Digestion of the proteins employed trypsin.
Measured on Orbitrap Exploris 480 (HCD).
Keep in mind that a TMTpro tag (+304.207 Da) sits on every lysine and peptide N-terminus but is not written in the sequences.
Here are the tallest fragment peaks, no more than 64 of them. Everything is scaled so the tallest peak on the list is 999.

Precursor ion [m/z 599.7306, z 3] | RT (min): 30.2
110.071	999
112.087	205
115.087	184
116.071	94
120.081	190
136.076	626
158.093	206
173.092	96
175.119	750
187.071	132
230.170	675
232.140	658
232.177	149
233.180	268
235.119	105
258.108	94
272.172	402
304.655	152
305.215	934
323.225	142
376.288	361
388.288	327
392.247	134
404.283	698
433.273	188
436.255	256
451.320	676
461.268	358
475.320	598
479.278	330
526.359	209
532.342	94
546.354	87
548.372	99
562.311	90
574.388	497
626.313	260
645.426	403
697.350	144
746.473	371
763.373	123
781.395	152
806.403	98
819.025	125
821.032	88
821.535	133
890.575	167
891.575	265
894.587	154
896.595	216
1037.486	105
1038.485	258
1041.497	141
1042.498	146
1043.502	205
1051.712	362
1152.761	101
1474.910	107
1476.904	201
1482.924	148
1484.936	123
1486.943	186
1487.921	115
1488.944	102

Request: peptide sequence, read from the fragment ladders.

Precursor m/z 599.7306, charge 3+, neutral mass 1796.170 Da.

y ions read from the C-terminal end; the starting point is water plus a proton (19.018):
y1 451.320: +432.302 = K(+304.21)
y ion 1051.712: +600.392 = an open gap
y ion 1152.761: +101.049 = T
From the last y ion up to MH+: 644.42 = an open gap

The b ions, taken from the N-terminus, build up from a proton (1.007):
b1 404.283: +403.276 = V with the terminal +304.21
b2 475.320: +71.037 = A
b3 574.388: +99.068 = V
b4 645.426: +71.038 = A
b5 746.473: +101.047 = T

So far the sequence reads VAVAT[600.392]K, with masses in place of the unread parts.

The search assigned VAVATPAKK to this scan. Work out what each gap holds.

PAK(tmtpro) accounts for the 600.392 gap (calc. 600.392).
Peptide mass: 1796.171 Da (calculated).

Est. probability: 99%
Fragment matches:
305.215 → tag ion
376.288 → a1
404.283 → b1
451.320 → y1
475.320 → b2
526.359 → y4++
574.388 → b3
645.426 → b4
746.473 → b5
1051.712 → y4
1152.761 → y5